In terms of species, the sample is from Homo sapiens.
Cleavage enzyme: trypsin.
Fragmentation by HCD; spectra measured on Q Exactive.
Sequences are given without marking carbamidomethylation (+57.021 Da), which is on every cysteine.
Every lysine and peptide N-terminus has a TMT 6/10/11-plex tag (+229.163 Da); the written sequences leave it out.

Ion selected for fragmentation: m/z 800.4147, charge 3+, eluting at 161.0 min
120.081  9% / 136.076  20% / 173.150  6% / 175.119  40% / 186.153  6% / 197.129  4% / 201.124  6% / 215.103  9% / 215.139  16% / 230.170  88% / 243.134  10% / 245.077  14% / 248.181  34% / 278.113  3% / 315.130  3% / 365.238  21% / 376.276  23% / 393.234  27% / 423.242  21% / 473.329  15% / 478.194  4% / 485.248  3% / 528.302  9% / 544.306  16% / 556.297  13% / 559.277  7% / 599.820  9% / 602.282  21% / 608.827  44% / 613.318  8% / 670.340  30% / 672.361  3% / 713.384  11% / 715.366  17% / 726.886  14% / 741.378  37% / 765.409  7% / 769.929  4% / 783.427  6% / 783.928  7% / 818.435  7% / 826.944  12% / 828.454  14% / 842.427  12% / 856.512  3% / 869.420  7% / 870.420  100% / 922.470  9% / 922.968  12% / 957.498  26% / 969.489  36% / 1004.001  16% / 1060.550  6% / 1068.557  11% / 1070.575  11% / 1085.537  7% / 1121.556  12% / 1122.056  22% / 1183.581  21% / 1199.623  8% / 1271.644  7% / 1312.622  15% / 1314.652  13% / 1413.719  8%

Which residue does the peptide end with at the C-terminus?
Arginine (R)

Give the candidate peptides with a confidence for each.
YYGGAEVVDEIELLCQRR (99%)

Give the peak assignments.
870.420 is b6+, 230.170 is whole tag, 608.827 is y9++, 175.119 is y1+, 741.378 is b5+, 969.489 is b7+, 670.340 is b4+, 393.234 is b1+, 957.498 is y7-NH3+, 1183.581 is b9+, 365.238 is a1+, 423.242 is y6++, 602.282 is y4-NH3+, 136.076 is immonium Y, 715.366 is y5-NH3+, 1004.001 is y17++, 544.306 is y8++, 215.139 is internal-EI-CO, 1312.622 is b10+, 245.077 is internal-DE, 828.454 is y6-NH3+, 556.297 is b2+, 1314.652 is y10-NH3+, 922.968 is y16++ iso1, 842.427 is a6+, 1068.557 is b8+, 1070.575 is y8-NH3+, 713.384 is a5+, 243.134 is internal-EI, 528.302 is a2+, 599.820 is y9-H2O++, 215.103 is internal-VD, 922.470 is y16++, 613.318 is b3+, 1413.719 is y11-NH3+, 1199.623 is y9-NH3+, 765.409 is y12++, 315.130 is internal-GGAE, 278.113 is internal-YGG

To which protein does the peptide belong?
Serine hydroxymethyltransferase, mitochondrial (SHMT2, P34897), residues 105 to 122.

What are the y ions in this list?
y1, y6, y8, y9, y12, y16 and y17.

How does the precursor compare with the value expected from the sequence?
The mass error is +2.9 ppm, as the calculated m/z is 800.4124.